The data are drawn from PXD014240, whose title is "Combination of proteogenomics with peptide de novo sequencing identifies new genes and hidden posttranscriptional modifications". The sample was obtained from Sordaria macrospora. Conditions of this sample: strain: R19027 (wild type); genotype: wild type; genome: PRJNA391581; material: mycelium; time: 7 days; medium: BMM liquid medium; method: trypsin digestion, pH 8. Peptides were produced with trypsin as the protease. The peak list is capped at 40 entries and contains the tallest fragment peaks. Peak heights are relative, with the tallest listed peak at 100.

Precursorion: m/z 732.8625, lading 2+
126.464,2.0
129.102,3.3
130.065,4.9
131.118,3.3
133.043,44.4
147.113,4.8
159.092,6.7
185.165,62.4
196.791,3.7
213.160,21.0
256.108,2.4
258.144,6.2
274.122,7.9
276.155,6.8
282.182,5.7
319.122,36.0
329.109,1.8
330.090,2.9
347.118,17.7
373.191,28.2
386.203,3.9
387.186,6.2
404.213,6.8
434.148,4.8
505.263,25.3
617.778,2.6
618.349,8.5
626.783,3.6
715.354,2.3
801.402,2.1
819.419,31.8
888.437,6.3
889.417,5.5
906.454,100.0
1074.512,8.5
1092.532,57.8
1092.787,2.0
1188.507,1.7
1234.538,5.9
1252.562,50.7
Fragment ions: 147.113: y1 +K, 276.155: y2 +E, 404.213: y3 +Q, 505.263: y4 +T, 618.349: y5 +L, 819.419: y7 +SN, 906.454: y8 +S, 1092.532: y9 +W, 1252.562: y10 +C(cam), 626.783: y10++, 213.160: b2 +VI, 373.191: b3 +C(cam), 129.102: y1-H2O, 258.144: y2-H2O, 386.203: y3-H2O, 387.186: y3-NH3, 801.402: y7-H2O, 888.437: y8-H2O, 1074.512: y9-H2O, 617.778: y10-H2O++, 185.165: a2, 274.122: IC(cam) internal, 319.122: C(cam)W-CO internal, 347.118: C(cam)W internal, 434.148: C(cam)WS internal, 133.043: imm C(cam), 159.092: imm W
Proposed sequence: VIC(cam)WSSNLTQEK
Certainty: firm
Also possible: none close
Calculated mass: 1463.7079 Da | Mass error: +1.8 ppm | Share of listed intensity explained: 93% | Protein match: D-3-phosphoglycerate dehydrogenase (SMACR_01573, A0A8S9A2F5) | Protein positions: 212-223 | Taxon: Sordaria macrospora